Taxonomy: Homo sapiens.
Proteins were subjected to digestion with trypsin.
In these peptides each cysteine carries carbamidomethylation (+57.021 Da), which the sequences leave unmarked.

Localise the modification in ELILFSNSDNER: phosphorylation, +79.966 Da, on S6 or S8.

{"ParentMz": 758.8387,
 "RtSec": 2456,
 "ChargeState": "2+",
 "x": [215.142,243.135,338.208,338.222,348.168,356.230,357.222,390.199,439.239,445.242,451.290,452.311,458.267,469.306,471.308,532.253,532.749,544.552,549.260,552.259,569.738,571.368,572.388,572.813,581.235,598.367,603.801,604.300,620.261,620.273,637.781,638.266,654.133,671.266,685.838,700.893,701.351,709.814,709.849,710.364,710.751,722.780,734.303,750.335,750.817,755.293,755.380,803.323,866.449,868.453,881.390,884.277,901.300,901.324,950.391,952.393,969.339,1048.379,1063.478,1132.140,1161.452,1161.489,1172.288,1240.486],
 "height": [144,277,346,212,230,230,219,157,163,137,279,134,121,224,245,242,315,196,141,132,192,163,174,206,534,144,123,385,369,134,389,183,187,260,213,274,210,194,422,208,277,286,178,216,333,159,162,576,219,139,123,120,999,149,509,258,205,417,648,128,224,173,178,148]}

The site turns out to be S6: ELILFS[+79.9663]NSDNER. Localization to S6 is in line with y5+ at 620.261 and y6+ at 734.303; localization to S8 is not.

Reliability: strong
Fragment ions: 901.300 is y7+, 1063.478 is y9-H3PO4+, 803.323 is y7-H3PO4+, 581.235 is y9++, 950.391 is y8-H3PO4+, 709.849 is p-H3PO4++, 1048.379 is y8+, 637.781 is y10++, 620.261 is y5+, 338.208 is b3-H2O+, 532.749 is y9-H3PO4++ 13C, 451.290 is b4-H2O+, 243.135 is b2+, 532.253 is y9-H3PO4++, 469.306 is b4+, 1161.452 is y9+, 750.335 is p-NH3++, 734.303 is y6+, 215.142 is a2+, 598.367 is b5-H2O+, 884.277 is y7-NH3+